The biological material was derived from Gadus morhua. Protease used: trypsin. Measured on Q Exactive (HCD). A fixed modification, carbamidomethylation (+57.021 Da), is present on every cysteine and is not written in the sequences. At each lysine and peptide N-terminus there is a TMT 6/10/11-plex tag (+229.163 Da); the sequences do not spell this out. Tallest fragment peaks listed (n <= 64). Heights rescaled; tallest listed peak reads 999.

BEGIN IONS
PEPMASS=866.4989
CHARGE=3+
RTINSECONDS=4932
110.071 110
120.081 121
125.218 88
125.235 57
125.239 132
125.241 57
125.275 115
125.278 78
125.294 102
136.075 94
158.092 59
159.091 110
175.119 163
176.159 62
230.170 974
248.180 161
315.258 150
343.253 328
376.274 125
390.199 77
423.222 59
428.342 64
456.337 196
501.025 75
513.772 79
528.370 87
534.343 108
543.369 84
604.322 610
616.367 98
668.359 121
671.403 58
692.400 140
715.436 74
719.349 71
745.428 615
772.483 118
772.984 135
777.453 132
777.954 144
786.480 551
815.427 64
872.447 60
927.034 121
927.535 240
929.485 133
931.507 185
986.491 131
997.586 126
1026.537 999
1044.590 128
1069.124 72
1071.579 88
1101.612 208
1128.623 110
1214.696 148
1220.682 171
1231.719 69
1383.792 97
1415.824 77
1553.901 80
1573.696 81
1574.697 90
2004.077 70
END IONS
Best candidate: LISSDWLGIKPPIDAAMVGR, probability 99%
Molecular formula: C113[13C]8H199N27[15N]2O31S; Theoretical neutral mass: 2596.4817 Da; Intensity explained: 69%; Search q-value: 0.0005; Taxon: Gadus morhua; Order not fixed by the main ion series: S4-D5, P12-I13, A15-G19
Fragment matches: 158.092 y1-NH3; 159.091 imm. W; 175.119 y1; 230.170 cleaved tag; 315.258 a1; 343.253 b1; 423.222 internal-PPID; 428.342 a2; 456.337 b2; 513.772 y10++; 528.370 internal-GIK; 543.369 b3; 604.322 y6; 692.400 y11++; 719.349 y7; 745.428 b5; 777.453 y13++; 777.954 y13++ 13C; 786.480 b10++; 927.034 y15++; 927.535 y15++ 13C; 929.485 y9; 931.507 b6; 997.586 b14++; 1026.537 y10; 1044.590 b7; 1071.579 y18++; 1101.612 b8; 1214.696 b9; 1383.792 y11; 1553.901 y13